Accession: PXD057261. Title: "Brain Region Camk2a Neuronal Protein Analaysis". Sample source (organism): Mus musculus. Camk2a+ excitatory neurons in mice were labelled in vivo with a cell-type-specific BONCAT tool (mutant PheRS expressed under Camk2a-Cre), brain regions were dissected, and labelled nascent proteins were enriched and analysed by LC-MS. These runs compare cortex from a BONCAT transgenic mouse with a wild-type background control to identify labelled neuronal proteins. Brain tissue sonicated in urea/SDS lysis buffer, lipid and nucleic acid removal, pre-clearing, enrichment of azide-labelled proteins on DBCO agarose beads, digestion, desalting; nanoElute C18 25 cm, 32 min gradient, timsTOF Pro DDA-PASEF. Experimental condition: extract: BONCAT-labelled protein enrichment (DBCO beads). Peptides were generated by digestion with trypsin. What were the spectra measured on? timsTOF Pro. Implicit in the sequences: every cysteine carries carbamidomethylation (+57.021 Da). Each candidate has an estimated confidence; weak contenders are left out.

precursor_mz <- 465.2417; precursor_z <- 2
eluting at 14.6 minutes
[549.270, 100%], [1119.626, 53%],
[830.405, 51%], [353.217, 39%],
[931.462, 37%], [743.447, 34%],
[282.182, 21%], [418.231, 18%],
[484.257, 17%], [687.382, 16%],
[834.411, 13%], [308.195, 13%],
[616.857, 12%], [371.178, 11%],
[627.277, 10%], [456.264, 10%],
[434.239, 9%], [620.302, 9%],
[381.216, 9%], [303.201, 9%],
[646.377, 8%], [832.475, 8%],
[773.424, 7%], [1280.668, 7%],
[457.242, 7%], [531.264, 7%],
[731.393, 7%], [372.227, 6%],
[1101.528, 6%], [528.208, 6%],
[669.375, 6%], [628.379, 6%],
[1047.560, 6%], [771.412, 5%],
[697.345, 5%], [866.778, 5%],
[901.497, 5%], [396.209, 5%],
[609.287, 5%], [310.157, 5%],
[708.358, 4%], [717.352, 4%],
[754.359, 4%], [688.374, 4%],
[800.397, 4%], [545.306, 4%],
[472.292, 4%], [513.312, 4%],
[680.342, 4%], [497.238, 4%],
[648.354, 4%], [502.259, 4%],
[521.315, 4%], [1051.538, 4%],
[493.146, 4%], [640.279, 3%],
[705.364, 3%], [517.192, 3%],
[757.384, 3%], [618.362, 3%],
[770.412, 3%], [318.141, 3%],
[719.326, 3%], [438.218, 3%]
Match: VN(-nh3)LAMDVGK (0.55)
Measured neutral mass: 928.469 Da
Fragment annotation:
[549.270, 100%] <y5>, [1119.626, 53%] <none>,
[830.405, 51%] <y8>, [353.217, 39%] <a4>,
[931.462, 37%] <none>, [743.447, 34%] <none>,
[282.182, 21%] <a3>, [418.231, 18%] <y4>,
[484.257, 17%] <none>, [687.382, 16%] <none>,
[834.411, 13%] <none>, [308.195, 13%] <none>,
[616.857, 12%] <none>, [371.178, 11%] <none>,
[627.277, 10%] <b6>, [456.264, 10%] <none>,
[434.239, 9%] <none>, [620.302, 9%] <y6>,
[381.216, 9%] <b4>, [303.201, 9%] <y3>,
[646.377, 8%] <none>, [832.475, 8%] <none>,
[773.424, 7%] <none>, [1280.668, 7%] <none>,
[457.242, 7%] <none>, [531.264, 7%] <y5-H2O>,
[731.393, 7%] <none>, [372.227, 6%] <none>,
[1101.528, 6%] <none>, [528.208, 6%] <none>,
[669.375, 6%] <none>, [628.379, 6%] <none>,
[1047.560, 6%] <none>, [771.412, 5%] <none>,
[697.345, 5%] <none>, [866.778, 5%] <none>,
[901.497, 5%] <none>, [396.209, 5%] <none>,
[609.287, 5%] <none>, [310.157, 5%] <none>,
[708.358, 4%] <none>, [717.352, 4%] <none>,
[754.359, 4%] <none>, [688.374, 4%] <none>,
[800.397, 4%] <none>, [545.306, 4%] <none>,
[472.292, 4%] <none>, [513.312, 4%] <none>,
[680.342, 4%] <none>, [497.238, 4%] <none>,
[648.354, 4%] <none>, [502.259, 4%] <none>,
[521.315, 4%] <none>, [1051.538, 4%] <none>,
[493.146, 4%] <none>, [640.279, 3%] <none>,
[705.364, 3%] <none>, [517.192, 3%] <none>,
[757.384, 3%] <none>, [618.362, 3%] <none>,
[770.412, 3%] <none>, [318.141, 3%] <none>,
[719.326, 3%] <none>, [438.218, 3%] <none>